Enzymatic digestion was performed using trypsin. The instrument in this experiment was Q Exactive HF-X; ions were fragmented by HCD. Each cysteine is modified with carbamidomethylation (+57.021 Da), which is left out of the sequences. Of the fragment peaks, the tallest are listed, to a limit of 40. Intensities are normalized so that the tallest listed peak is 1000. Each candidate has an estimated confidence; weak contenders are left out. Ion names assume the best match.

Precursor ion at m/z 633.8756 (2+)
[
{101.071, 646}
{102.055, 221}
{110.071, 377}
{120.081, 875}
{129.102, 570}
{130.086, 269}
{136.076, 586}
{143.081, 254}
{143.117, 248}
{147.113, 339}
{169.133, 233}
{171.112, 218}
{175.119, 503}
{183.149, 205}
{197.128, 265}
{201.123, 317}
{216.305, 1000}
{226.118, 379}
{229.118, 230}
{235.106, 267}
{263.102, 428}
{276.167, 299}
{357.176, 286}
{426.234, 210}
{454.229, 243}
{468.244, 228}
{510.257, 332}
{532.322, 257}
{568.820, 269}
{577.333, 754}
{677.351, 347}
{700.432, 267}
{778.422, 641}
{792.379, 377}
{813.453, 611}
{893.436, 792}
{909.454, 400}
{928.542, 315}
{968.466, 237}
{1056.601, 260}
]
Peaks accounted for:
101.071  Imm-Q
102.055  Imm-E
129.102  y1-H2O+
130.086  y1-NH3+
147.113  y1+
183.149  a2+
468.244  b4+
568.820  y10-NH3++
577.333  y10++
700.432  y6+
928.542  y8+
1056.601  y9+
Peptide call: LPQEVLIQAQK
Reliability: 0.99
Elemental formula: C57H99N15O17 | Precursor error: +1.8 ppm | Backbone bonds with an ion: 6 of 10 | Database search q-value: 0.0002 | Measured neutral mass: 1265.737 Da